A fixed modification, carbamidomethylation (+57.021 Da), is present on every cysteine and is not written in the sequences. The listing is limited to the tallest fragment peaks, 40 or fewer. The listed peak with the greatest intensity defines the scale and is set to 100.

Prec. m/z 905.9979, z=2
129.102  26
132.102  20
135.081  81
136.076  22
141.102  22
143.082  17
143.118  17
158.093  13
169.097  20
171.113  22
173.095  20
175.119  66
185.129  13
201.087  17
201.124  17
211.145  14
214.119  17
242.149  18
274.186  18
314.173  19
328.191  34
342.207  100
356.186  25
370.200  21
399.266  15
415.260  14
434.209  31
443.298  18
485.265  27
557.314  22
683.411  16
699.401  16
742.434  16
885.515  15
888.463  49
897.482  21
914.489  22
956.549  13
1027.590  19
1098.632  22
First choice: AAAADAELAAAAAALEAALR
Probability: 0.90
PTMs: none
Elemental formula: C77H131N23O27
Monoisotopic mass: 1809.9585 Da
Error: +12.6 ppm
Matched intensity: 22%
Cleavages seen: 7 of 19
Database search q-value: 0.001
Organism: Chlamydomonas reinhardtii
Order not fixed by the main ion series: A4-L8, A12-L19
Ions assigned:
129.102  26 [unknown]
132.102  20 [unknown]
135.081  81 [unknown]
136.076  22 [unknown]
141.102  22 [unknown]
143.082  17 [b2]
143.118  17 [unknown]
158.093  13 [y1-NH3]
169.097  20 [unknown]
171.113  22 [unknown]
173.095  20 [unknown]
175.119  66 [y1]
185.129  13 [unknown]
201.087  17 [unknown]
201.124  17 [unknown]
211.145  14 [unknown]
214.119  17 [b3]
242.149  18 [unknown]
274.186  18 [unknown]
314.173  19 [int(AEL)]
328.191  34 [unknown]
342.207  100 [unknown]
356.186  25 [unknown]
370.200  21 [unknown]
399.266  15 [unknown]
415.260  14 [unknown]
434.209  31 [unknown]
443.298  18 [unknown]
485.265  27 [unknown]
557.314  22 [unknown]
683.411  16 [unknown]
699.401  16 [unknown]
742.434  16 [unknown]
885.515  15 [y9]
888.463  49 [unknown]
897.482  21 [precursor-NH3^2+]
914.489  22 [unknown]
956.549  13 [y10]
1027.590  19 [y11]
1098.632  22 [y12]

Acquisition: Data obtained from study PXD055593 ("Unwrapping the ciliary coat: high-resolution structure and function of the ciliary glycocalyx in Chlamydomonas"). Sample organism: Chlamydomonas reinhardtii. Recorded for this sample: strain: M32; genotype: wild type; material: isolated cilia. The proteins were cleaved with trypsin. Spectra from Q Exactive HF, fragmentation method HCD.